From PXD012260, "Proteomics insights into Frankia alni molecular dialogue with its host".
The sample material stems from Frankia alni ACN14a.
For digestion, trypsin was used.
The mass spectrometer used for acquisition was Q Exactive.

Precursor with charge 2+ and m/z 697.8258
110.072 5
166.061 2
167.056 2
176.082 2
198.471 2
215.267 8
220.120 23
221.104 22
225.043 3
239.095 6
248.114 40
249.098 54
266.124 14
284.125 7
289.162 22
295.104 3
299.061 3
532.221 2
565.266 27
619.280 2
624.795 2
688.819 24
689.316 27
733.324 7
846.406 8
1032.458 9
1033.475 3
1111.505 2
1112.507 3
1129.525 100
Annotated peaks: 110.072 (H immonium); 248.114 (b_2-H2O); 249.098 (b_2-NH3); 266.124 (b_2); 284.125 (internal-PGE); 289.162 (y_3); 532.221 (b_5-NH3); 565.266 (y_11²⁺); 619.280 (y_6); 624.795 (y_12-H2O²⁺); 688.819 (parent-H2O²⁺); 689.316 (parent-NH3²⁺); 733.324 (y_7); 846.406 (y_8); 1111.505 (y_11-H2O); 1112.507 (y_11-NH3); 1129.525 (y_11)
Top hit: QHPGEINTNDGGR
Assignment confidence: 0.99
PTMs: none
Formula: C55H87N21O22
Theoretical neutral mass: 1393.6335 Da
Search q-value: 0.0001
From protein: VOC domain-containing protein (FRAAL2068, Q0RP18)
Residues: 92-104
Species: Frankia alni
Measured neutral mass: 1393.637 Da